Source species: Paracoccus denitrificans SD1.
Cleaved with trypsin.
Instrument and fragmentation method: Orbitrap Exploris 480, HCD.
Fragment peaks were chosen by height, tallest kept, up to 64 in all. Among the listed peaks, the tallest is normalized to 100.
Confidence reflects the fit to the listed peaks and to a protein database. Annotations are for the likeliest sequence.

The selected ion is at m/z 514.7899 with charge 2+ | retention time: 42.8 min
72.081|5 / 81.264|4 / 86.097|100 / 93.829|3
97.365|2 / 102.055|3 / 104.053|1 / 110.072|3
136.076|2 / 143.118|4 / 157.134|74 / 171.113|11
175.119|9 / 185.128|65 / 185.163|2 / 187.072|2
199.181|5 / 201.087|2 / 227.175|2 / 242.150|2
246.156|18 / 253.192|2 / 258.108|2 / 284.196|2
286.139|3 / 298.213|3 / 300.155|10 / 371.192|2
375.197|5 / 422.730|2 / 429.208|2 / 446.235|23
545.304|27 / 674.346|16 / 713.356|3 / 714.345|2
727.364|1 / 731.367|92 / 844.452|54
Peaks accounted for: {"immonium V": 72.081, "immonium L/I": 86.097, "immonium E": 102.055, "internal LG-CO": 143.118, "a(2)": 157.134, "internal LG": 171.113, "y(1)": 175.119, "b(2)": 185.128, "internal GE": 187.072, "internal LL-CO": 199.181, "internal AE": 201.087, "internal LL": 227.175, "y(2)": 246.156, "internal LLG": 284.196, "internal GEV": 286.139, "b(3)": 298.213, "internal LGE": 300.155, "internal VAEA": 371.192, "y(3)": 375.197, "y(8)++": 422.730, "y(4)-NH3": 429.208, "y(4)": 446.235, "y(5)": 545.304, "y(6)": 674.346, "y(7)-H2O": 713.356, "y(7)-NH3": 714.345, "y(7)": 731.367, "y(8)": 844.452}
Sequence: ALLGEVAEAR
Estimated confidence: very strong, 99%
Mods: none | Chemical formula: C44H77N13O15 | Monoisotopic mass: 1027.5662 Da | Error: -0.9 ppm | Share of listed intensity explained: 96% | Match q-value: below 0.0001 | Organism: Paracoccus denitrificans | Neutral mass: 1027.565 Da | Residues whose order the peaks leave open: A1-L2